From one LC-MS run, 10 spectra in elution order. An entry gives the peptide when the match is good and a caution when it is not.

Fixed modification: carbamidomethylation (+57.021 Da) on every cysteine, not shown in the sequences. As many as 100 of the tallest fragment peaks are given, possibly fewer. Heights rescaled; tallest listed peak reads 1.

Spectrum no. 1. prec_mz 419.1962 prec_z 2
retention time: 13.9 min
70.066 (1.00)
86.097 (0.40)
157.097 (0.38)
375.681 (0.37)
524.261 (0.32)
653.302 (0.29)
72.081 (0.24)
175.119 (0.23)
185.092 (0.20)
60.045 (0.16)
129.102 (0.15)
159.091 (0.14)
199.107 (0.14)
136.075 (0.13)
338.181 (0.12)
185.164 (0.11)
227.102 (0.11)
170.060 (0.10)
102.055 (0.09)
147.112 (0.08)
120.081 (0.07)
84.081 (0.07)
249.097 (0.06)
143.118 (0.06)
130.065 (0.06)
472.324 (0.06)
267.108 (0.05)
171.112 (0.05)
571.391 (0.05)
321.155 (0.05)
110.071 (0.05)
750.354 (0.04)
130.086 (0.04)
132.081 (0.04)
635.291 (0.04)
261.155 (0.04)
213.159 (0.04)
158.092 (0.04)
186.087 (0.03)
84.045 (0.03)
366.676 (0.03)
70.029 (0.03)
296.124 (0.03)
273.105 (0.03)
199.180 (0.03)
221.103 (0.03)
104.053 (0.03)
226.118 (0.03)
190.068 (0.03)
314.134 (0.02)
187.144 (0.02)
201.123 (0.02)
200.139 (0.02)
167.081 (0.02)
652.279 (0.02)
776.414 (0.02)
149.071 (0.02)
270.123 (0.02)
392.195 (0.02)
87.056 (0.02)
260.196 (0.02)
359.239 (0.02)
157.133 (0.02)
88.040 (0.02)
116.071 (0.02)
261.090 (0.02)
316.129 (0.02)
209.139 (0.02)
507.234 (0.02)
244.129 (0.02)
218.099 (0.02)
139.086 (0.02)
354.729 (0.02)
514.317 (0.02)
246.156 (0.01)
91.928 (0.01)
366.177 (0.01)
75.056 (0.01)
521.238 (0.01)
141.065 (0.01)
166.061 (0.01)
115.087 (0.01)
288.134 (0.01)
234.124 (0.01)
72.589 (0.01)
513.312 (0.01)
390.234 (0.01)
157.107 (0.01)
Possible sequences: no peptide assigned

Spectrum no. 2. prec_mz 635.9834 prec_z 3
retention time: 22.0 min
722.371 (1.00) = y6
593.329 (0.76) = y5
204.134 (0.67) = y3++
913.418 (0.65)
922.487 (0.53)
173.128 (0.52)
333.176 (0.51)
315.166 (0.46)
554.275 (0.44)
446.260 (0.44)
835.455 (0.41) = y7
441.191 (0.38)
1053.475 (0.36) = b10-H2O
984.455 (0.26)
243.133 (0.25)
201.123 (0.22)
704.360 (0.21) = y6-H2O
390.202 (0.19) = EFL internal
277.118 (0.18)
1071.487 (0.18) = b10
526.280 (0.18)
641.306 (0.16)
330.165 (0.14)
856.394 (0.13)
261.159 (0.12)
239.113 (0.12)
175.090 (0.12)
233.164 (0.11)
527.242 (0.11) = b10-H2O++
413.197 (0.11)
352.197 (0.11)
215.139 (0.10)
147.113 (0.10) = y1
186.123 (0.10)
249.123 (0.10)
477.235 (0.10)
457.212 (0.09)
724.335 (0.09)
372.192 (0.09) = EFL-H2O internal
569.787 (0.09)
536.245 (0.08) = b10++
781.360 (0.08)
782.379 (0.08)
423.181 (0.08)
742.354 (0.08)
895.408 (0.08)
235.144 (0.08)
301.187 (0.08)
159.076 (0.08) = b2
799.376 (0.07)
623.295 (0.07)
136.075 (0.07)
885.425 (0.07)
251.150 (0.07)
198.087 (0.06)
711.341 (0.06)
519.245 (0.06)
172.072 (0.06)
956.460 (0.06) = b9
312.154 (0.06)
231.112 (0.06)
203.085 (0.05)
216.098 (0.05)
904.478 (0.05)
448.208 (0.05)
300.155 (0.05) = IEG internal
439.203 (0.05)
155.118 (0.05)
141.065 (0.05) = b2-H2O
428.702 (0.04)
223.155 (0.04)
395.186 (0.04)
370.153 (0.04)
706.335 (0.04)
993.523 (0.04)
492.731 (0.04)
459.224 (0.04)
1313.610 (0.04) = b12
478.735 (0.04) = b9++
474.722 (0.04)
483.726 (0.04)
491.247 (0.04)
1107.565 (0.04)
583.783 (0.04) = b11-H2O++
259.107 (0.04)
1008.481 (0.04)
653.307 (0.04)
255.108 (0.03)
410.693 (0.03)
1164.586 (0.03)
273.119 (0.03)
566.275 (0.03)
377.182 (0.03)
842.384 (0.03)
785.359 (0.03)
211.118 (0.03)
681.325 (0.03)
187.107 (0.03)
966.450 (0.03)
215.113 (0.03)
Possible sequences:
1) SAIPEKSNEDIEGEFLK: 70%

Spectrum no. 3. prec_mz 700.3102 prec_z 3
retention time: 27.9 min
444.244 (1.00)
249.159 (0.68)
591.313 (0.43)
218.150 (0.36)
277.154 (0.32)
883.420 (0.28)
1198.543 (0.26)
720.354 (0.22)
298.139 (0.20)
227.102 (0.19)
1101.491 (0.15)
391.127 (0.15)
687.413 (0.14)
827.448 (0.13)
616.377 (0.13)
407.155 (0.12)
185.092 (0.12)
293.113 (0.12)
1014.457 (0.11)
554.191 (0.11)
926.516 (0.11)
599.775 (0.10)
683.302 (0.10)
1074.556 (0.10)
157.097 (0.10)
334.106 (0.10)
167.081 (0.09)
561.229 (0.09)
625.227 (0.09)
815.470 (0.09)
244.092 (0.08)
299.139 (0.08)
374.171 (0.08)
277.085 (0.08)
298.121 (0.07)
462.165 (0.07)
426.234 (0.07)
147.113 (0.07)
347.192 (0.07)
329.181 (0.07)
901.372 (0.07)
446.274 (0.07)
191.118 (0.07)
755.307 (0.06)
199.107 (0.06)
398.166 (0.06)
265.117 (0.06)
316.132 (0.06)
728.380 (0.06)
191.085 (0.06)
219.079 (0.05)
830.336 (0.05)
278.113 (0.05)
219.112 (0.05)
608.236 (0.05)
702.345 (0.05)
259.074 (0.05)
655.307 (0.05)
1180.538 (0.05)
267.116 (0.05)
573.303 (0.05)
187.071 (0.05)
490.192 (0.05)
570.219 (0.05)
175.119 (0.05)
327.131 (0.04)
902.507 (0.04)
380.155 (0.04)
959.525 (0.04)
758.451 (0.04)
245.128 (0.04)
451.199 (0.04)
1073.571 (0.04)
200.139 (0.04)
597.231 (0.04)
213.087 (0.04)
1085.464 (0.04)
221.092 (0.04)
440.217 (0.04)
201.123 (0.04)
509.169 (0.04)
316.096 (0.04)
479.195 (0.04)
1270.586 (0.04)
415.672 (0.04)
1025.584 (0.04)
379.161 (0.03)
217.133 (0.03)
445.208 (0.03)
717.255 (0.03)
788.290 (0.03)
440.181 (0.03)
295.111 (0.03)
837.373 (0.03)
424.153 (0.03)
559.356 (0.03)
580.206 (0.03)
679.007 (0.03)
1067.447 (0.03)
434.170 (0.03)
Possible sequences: no reliable match

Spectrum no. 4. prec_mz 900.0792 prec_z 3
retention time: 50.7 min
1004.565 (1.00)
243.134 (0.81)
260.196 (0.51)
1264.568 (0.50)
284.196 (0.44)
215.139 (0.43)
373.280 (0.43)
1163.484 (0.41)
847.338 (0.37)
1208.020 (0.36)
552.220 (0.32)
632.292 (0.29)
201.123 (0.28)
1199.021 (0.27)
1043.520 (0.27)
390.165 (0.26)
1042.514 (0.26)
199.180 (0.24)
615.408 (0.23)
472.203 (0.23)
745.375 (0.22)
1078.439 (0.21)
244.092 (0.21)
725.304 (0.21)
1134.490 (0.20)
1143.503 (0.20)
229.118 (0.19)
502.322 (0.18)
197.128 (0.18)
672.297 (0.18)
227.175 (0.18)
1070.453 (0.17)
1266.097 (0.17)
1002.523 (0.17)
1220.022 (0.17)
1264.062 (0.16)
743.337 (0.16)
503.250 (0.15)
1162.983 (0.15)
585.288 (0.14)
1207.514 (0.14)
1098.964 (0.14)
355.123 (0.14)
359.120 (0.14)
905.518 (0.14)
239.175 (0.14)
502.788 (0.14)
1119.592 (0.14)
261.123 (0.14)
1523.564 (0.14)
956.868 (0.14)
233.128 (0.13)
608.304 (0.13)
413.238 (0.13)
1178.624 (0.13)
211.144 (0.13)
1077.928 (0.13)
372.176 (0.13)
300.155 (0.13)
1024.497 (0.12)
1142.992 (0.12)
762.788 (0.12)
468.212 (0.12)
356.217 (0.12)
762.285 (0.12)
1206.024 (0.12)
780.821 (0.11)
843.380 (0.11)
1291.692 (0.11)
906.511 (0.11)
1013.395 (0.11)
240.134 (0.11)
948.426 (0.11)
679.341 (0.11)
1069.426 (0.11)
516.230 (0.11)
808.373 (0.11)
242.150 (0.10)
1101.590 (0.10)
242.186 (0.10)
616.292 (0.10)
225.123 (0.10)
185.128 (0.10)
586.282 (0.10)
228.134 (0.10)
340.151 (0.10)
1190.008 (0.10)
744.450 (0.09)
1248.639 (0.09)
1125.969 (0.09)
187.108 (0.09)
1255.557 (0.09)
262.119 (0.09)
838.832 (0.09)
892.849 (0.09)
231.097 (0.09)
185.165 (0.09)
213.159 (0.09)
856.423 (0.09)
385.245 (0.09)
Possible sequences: no peptide assigned

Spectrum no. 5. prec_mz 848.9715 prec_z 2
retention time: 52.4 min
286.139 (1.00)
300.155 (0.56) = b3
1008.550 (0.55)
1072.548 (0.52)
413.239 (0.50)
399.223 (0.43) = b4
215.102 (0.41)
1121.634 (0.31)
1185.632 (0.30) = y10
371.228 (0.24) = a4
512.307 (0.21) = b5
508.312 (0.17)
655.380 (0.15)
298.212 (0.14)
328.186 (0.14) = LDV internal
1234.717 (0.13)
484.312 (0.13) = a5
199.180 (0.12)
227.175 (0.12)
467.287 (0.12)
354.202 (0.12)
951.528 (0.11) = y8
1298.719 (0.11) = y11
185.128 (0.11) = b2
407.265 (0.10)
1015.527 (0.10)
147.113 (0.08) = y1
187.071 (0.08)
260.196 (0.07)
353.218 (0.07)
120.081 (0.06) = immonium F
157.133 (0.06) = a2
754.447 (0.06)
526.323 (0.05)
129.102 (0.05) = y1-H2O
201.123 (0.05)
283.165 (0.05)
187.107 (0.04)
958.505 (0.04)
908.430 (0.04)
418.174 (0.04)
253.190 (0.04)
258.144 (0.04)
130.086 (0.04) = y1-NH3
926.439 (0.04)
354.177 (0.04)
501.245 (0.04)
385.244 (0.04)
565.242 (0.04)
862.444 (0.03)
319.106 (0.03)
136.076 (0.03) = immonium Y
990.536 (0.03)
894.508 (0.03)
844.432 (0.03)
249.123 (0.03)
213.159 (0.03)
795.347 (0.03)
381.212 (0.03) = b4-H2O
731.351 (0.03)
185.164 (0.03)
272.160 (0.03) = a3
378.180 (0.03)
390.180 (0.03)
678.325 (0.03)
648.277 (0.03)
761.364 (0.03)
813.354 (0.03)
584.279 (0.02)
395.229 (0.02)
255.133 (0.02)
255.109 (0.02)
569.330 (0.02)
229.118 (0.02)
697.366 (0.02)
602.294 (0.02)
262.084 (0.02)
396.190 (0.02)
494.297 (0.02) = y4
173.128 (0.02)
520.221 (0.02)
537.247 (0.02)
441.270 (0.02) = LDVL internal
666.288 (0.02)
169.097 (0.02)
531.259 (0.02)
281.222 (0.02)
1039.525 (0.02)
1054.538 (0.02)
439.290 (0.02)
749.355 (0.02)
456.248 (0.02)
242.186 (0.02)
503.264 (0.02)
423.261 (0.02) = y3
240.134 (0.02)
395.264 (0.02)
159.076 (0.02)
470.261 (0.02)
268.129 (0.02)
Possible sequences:
1) ALDVLSFQNSKALYK: 50%
2) ALDVLSFQNSKAYLK: 5%
Two adjacent residues could be the other way round.

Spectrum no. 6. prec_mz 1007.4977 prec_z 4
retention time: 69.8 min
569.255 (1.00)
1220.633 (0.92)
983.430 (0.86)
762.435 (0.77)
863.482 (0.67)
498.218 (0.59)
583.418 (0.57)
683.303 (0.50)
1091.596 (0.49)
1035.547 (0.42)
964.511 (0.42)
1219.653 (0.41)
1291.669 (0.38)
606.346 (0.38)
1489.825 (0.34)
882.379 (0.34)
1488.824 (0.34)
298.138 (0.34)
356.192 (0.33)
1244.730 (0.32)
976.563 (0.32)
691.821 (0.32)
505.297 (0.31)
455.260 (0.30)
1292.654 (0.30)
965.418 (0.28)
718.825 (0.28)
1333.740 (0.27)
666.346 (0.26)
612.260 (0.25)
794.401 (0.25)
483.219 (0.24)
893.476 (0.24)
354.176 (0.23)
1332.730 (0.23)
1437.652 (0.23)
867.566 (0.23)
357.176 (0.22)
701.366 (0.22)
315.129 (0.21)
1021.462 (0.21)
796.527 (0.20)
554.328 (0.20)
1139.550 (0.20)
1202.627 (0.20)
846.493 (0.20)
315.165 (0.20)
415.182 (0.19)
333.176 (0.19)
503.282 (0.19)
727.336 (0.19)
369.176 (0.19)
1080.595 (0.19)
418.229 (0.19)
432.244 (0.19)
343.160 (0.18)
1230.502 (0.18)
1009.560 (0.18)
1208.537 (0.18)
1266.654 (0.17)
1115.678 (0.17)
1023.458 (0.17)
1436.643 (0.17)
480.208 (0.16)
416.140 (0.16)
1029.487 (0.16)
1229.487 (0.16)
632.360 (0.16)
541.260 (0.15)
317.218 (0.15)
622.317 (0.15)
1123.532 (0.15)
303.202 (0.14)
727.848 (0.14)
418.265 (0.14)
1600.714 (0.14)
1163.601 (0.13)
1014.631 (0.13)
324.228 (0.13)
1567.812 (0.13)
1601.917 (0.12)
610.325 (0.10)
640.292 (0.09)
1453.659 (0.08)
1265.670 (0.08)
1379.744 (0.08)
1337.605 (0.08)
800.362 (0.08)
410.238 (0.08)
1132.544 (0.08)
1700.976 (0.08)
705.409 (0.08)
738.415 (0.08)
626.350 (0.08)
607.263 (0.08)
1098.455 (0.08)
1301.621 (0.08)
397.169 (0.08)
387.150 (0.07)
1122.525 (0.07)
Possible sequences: unassigned

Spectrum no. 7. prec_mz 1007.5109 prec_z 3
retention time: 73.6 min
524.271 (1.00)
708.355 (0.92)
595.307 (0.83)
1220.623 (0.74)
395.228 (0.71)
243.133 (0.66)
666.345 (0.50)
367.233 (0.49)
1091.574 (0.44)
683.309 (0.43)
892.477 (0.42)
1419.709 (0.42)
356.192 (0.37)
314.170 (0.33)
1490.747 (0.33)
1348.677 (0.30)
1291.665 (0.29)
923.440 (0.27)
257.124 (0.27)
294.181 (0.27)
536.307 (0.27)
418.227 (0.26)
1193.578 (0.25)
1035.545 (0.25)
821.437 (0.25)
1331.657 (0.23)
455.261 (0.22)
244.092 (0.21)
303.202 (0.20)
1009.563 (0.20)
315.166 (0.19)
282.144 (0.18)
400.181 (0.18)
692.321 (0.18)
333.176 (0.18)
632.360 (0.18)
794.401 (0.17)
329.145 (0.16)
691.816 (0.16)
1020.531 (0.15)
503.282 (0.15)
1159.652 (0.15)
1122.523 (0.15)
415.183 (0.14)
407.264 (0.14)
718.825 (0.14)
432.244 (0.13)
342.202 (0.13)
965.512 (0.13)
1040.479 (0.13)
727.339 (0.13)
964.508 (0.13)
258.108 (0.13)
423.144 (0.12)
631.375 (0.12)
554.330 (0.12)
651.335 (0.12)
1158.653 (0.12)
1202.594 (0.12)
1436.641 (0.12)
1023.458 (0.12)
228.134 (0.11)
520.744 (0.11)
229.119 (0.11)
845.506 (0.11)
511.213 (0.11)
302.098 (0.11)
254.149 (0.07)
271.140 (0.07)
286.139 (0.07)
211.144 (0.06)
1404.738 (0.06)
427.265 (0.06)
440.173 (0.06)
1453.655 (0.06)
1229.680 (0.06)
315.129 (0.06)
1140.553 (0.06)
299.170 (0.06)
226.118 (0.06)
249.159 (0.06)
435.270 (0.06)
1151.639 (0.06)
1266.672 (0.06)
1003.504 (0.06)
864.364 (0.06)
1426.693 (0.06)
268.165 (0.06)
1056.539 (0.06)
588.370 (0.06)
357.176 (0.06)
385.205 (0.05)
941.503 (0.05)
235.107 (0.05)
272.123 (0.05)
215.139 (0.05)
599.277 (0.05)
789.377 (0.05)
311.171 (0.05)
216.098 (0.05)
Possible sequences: unassigned

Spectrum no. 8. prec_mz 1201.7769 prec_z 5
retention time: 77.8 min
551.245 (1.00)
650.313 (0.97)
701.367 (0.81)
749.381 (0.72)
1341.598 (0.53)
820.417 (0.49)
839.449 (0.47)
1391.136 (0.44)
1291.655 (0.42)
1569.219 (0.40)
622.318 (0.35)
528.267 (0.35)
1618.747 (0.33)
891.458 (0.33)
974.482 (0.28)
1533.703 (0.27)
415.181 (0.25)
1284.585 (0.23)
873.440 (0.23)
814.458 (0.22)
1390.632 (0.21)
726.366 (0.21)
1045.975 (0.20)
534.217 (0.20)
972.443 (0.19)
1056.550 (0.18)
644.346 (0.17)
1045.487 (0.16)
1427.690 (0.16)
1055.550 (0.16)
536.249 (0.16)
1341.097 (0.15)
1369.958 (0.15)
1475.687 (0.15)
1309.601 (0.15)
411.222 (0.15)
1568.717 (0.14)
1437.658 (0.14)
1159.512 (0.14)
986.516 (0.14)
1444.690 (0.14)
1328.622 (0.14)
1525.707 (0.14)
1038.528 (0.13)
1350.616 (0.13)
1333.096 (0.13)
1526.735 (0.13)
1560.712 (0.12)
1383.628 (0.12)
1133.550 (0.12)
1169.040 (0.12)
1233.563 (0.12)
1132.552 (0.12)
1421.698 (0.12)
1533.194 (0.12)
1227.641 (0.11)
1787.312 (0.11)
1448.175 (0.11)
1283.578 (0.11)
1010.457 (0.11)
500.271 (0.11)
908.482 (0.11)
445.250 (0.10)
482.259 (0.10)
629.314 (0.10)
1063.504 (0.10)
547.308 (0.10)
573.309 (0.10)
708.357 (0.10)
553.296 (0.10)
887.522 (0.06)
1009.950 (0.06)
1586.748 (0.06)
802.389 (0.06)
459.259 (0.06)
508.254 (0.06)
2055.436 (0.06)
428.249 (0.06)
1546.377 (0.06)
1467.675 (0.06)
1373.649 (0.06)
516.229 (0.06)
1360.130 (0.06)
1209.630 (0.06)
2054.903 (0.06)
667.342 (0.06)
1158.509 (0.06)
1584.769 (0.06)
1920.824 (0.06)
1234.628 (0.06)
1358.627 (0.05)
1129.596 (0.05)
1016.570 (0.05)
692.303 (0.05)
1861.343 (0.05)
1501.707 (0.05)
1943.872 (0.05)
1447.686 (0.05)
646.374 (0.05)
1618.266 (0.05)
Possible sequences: no peptide assigned

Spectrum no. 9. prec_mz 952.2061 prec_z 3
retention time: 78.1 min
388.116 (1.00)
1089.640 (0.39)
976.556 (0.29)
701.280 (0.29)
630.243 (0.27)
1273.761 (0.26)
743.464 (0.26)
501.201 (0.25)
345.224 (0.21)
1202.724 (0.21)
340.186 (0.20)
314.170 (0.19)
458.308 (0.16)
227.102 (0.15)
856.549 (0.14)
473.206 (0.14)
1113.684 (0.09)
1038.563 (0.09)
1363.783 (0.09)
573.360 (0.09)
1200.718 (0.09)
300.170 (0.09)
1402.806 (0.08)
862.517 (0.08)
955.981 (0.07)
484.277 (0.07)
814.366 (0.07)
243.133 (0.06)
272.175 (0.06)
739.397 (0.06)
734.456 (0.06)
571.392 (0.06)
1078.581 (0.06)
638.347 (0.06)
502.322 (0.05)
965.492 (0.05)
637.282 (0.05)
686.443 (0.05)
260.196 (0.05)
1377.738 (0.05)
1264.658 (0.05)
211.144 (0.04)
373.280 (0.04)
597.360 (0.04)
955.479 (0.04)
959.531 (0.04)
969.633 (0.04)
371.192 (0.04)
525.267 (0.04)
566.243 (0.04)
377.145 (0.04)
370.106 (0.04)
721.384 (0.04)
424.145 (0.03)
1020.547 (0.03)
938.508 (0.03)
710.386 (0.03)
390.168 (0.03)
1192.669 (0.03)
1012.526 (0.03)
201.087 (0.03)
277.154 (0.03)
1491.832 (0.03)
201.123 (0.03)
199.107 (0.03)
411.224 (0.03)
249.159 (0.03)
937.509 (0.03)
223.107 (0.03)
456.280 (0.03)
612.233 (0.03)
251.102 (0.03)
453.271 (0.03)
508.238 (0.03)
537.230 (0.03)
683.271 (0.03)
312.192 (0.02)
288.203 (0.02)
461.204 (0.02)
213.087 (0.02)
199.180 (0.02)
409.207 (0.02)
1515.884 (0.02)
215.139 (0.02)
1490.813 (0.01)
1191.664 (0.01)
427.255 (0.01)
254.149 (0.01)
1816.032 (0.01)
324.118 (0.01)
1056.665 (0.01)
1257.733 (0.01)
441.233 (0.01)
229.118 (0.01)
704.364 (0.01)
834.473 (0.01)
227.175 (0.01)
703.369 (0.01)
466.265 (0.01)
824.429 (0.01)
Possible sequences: no confident match

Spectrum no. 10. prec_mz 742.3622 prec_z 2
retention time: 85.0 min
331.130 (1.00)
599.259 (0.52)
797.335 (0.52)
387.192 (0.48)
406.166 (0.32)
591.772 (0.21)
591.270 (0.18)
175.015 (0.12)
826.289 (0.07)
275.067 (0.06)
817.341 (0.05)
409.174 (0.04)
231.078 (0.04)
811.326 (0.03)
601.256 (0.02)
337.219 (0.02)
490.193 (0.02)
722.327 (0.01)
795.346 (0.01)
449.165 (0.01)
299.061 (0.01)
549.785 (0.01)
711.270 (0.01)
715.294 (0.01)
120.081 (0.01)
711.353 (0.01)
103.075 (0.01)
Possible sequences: no reliable match

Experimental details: The sample: organism: SEM1b microbial consortium (Ruminiclostridium thermocellum, Coprothermobacter proteolyticus, Methanothermobacter thermautotrophicus and others); material: cells from culture; medium: spruce cellulose medium; time: 18 h. The protease here was trypsin. Setup: Q Exactive, HCD.